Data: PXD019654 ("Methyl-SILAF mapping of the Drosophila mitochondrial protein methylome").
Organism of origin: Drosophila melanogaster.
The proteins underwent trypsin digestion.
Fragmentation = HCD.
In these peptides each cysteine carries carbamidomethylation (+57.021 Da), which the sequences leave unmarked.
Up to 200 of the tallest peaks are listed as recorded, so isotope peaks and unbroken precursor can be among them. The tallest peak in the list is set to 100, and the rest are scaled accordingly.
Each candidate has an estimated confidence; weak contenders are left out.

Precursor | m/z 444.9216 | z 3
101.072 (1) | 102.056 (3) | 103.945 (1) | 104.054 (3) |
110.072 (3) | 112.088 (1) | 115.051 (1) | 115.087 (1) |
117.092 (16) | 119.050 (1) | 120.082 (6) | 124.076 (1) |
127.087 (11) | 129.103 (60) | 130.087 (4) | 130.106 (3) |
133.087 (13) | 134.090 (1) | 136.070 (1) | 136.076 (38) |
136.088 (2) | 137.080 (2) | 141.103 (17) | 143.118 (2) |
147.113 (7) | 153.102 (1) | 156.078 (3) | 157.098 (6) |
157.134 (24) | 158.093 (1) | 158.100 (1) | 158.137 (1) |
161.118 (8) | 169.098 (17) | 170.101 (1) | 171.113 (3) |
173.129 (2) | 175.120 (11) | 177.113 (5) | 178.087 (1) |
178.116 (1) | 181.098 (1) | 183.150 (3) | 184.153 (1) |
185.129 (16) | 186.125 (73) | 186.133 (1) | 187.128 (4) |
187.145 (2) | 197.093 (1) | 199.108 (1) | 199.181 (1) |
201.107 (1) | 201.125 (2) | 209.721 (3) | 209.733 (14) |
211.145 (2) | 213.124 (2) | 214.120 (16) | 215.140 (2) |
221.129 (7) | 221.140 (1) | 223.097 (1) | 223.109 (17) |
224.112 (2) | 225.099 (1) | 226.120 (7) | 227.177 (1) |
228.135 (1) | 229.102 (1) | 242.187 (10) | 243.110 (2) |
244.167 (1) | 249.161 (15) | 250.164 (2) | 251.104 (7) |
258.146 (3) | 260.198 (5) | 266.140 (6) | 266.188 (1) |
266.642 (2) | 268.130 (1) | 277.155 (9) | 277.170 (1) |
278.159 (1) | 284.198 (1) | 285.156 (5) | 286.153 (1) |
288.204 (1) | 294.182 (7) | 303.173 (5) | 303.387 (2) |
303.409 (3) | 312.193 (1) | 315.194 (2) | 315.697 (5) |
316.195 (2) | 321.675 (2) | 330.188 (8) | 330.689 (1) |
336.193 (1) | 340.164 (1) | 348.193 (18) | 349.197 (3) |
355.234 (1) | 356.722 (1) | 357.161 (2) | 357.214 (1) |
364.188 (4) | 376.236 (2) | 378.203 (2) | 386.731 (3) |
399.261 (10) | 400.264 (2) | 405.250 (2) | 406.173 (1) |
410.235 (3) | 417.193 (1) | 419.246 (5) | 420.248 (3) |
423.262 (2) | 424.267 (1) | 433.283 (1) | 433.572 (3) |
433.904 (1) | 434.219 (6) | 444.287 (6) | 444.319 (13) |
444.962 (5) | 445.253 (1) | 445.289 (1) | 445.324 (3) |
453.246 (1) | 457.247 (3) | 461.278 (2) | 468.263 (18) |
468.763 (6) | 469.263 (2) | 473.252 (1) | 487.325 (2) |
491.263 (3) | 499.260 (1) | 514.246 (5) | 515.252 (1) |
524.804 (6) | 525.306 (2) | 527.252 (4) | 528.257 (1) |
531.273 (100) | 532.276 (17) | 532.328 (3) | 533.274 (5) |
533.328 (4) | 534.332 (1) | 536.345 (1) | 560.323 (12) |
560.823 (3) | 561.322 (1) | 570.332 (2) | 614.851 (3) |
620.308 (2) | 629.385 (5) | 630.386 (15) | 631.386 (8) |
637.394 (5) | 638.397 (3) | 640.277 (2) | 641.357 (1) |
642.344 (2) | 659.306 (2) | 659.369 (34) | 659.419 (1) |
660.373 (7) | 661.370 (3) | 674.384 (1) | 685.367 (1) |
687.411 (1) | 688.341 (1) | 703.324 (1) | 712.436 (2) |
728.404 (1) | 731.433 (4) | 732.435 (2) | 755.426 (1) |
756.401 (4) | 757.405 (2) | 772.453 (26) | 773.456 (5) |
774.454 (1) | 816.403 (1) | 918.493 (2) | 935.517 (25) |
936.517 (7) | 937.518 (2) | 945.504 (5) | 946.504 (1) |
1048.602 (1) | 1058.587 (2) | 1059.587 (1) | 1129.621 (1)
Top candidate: NVAIYLKPMQR
ID confidence: 99%
Molecular formula: C60H101N17O15S
Theoretical neutral mass: 1331.7384 Da
Matched intensity: 55%
Bond coverage: 8 of 10
From protein: Probable cytochrome P450 12c1, mitochondrial (Cyp12c1, Q9VVR9)
Residues: 162-172
Protein's organism: Drosophila melanogaster
Precursor neutral mass: 1331.743 Da
Residues whose order the peaks leave open: N1-V2, M9-Q10
Peaks accounted for:
- 101.072: Imm-Q
- 104.054: Imm-M
- 112.088: Imm-R-17
- 136.076: Imm-Y
- 137.080: Imm-Y iso1
- 143.118: internal VA-28
- 157.134: internal AI-28
- 158.093: y1-17
- 158.137: internal AI-28 iso1
- 171.113: internal VA
- 175.120: y1
- 185.129: internal AI
- 186.125: a2
- 186.133: internal AI iso1
- 187.128: a2 iso1
- 197.093: b2-17
- 201.107: internal PM-28
- 214.120: b2
- 229.102: internal PM
- 242.187: internal LK
- 249.161: internal IY-28
- 250.164: internal IY-28 iso1
- 266.140: y4^2
- 266.642: y4^2 iso1
- 268.130: b3-17
- 277.155: internal IY
- 278.159: internal IY iso1
- 284.198: internal VAI
- 285.156: b3
- 286.153: y2-17
- 321.675: y5-17^2
- 330.188: y5^2
- 330.689: y5^2 iso1
- 348.193: internal AIY
- 349.197: internal AIY iso1
- 357.161: internal PMQ
- 386.731: y6^2
- 405.250: internal YLK
- 417.193: y3-17
- 434.219: y3
- 461.278: internal AIYL
- 468.263: y7^2
- 468.763: y7^2 iso1
- 469.263: y7^2 iso2
- 514.246: y4-17
- 515.252: y4-17 iso1
- 524.804: y8^2
- 525.306: y8^2 iso1
- 531.273: y4
- 532.276: y4 iso1
- 533.274: y4 iso2
- 560.323: y9^2
- 560.823: y9^2 iso1
- 561.322: y9^2 iso2
- 642.344: y5-17
- 659.369: y5
- 660.373: y5 iso1
- 661.370: y5 iso2
- 674.384: b6
- 755.426: y6-17
- 772.453: y6
- 773.456: y6 iso1
- 774.454: y6 iso2
- 918.493: y7-17
- 935.517: y7
- 936.517: y7 iso1
- 937.518: y7 iso2
- 1048.602: y8